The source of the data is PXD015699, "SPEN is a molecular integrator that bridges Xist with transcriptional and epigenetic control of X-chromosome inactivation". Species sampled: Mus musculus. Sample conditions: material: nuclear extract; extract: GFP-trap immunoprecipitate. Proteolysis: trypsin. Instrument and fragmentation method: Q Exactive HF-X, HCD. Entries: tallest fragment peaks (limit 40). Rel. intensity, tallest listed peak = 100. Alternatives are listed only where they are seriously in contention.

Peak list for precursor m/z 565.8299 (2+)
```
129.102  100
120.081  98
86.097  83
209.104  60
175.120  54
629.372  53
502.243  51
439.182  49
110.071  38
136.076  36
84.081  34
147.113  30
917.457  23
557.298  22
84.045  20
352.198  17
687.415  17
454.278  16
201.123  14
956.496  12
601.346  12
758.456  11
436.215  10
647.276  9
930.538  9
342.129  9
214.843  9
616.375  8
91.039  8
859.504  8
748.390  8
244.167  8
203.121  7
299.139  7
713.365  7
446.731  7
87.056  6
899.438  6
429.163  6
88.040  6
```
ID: ISATAAAAVLSR
Probability: 99%
Molecular formula: C48H87N15O16 | Monoisotopic mass: 1129.6455 Da | Mass error: -0.2 ppm | Source protein: Transcriptional repressor p66 alpha (Gatad2a, Q8CHY6) | Species: Mus musculus | Measured neutral mass: 1129.645 Da | Order not shown by the fragments: I1-S2, A7-S11
Assignments: 86.097 -> imm. L/I; 175.120 -> y(1); 687.415 -> y(7); 201.123 -> b(2); 758.456 -> y(8); 930.538 -> y(10); 616.375 -> y(6); 859.504 -> y(9); 244.167 -> a(3)